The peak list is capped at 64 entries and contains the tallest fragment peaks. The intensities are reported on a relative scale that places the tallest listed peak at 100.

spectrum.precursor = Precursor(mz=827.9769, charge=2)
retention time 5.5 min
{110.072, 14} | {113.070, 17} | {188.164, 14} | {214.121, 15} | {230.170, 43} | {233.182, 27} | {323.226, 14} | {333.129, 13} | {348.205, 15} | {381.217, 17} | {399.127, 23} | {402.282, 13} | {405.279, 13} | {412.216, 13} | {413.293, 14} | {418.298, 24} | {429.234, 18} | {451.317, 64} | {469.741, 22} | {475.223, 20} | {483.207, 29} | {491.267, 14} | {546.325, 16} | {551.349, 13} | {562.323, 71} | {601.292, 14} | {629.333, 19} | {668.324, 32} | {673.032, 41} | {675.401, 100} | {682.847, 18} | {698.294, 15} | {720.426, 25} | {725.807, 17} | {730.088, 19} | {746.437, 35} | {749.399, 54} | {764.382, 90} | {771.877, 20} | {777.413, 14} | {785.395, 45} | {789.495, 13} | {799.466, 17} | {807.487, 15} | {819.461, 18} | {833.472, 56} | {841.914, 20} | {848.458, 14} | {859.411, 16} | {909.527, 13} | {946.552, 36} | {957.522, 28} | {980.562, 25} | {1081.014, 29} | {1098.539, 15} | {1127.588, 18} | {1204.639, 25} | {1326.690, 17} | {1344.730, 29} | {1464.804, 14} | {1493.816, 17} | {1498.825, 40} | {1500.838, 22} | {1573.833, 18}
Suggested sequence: (+304.21)-QELASIEEK(+304.21)
Confidence: near certain
Alternative assignments: none
Theoretical neutral mass: 1653.9434 Da | Backbone bonds with an ion: 6 of 8 | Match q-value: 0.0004 | Source protein: Transmembrane and coiled-coil domain protein 3 (TMCC3, Q9ULS5) | Organism: Homo sapiens | Precursor neutral mass: 1653.939 Da | Order not shown by the fragments: Q1-E2
Fragment ions: {"405.279": "a1", "451.317": "y1", "562.323": "b2", "675.401": "b3", "746.437": "b4", "819.461": "precursor-NH3²⁺", "833.472": "b5", "909.527": "y5", "946.552": "b6", "980.562": "y6", "1204.639": "b8"}

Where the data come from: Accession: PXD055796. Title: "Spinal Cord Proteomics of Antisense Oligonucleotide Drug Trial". Material from Homo sapiens was analysed. Experimental condition: run type: fraction series; material: spinal cord tissue; extract: high-pH reversed-phase peptide fraction; fraction: 58. The sample was digested using trypsin. How were the spectra acquired? On Orbitrap Astral, using HCD.